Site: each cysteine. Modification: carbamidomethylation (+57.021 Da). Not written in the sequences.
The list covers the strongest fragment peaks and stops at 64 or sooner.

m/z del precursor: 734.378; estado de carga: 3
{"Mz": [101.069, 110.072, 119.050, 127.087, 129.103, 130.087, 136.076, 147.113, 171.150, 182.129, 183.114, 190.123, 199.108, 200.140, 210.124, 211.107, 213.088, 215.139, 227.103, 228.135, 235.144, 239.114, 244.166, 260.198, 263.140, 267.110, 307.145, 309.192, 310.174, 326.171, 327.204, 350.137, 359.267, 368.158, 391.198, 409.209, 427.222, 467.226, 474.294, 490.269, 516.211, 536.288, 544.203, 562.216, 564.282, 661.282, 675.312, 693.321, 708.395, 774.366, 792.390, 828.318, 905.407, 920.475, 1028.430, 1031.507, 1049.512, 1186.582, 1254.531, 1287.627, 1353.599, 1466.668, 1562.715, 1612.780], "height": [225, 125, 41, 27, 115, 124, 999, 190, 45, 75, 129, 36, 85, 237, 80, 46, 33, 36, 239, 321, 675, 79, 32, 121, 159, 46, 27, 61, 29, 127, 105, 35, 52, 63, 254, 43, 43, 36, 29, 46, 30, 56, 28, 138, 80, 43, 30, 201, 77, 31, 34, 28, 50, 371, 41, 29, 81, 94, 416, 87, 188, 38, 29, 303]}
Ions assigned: y(1) = 147.113, y(2) = 260.198, y(3) = 359.267, y(4) = 474.294, y(6) = 708.395, y(8) = 920.475, y(9) = 1049.512, y(10) = 1186.582, y(11) = 1287.627, y(14) = 1612.780, b(2) = 263.140, b(3) = 391.198, b(4) = 490.269, y(1)-H2O = 129.103, y(1)-NH3 = 130.087, y(9)-H2O = 1031.507, a(2) = 235.144, internal-PE-CO = 199.108, internal-VQ-CO = 200.140, internal-PD = 213.088, internal-PE = 227.103, internal-VQ = 228.135, internal-TH = 239.114, internal-HE = 267.110, internal-VPE = 326.171, internal-VQV = 327.204, internal-DYA = 350.137, internal-THE = 368.158, internal-PEVT = 427.222, internal-EVTH = 467.226, internal-PDYAD = 562.216, internal-PEVTH = 564.282, internal-PDYADV = 661.282, internal-PEVTHE = 693.321, H immonium = 110.072, Y immonium = 136.076
ID: YVQVVPEVTHEPDYADVIK
Chance of being right: 0.99
Close rivals: -
Mods: none
Molecular formula: C101H153N23O32
Explained intensity: 75%
Cleavages seen: 13 of 18
Residues the ladder does not order: Y1-V2, P6-V8, P12-D13, Y14-A15

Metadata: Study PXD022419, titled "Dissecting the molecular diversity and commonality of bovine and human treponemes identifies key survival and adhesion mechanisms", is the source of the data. Sample details: material: cell pellet. The proteins underwent trypsin digestion. Instrument for these spectra: Q Exactive.